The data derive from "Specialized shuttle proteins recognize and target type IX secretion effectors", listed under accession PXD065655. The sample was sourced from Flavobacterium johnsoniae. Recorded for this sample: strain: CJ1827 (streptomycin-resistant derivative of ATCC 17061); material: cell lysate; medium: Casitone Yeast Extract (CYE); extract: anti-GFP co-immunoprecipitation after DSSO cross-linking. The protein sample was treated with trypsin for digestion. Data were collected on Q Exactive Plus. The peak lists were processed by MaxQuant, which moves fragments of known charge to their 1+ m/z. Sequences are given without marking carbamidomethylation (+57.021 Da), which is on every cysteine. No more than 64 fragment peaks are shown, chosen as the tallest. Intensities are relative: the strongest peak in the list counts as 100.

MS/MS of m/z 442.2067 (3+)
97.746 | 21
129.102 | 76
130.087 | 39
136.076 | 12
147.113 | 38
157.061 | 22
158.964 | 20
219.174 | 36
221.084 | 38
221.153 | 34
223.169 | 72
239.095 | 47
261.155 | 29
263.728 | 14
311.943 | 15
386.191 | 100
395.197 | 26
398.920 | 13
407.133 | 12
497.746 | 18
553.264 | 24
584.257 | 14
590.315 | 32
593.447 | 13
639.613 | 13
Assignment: SNEM[+15.9949]EKSELNK
Conf.: 90%
Modified residues: oxidation on M4 | Monoisotopic mass: 1323.5976 Da | Mass error: +0.5 ppm | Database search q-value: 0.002 | Measured neutral mass: 1323.598 Da | Residues whose order the peaks leave open: S1-E3, M4-K6, S7-L9
Fragment ions: y1-H2O (129.102); y1-NH3 (130.087); y1 (147.113); y2 (261.155); y8^2 (497.746); y9-H2O^2 (553.264); y5 (590.315)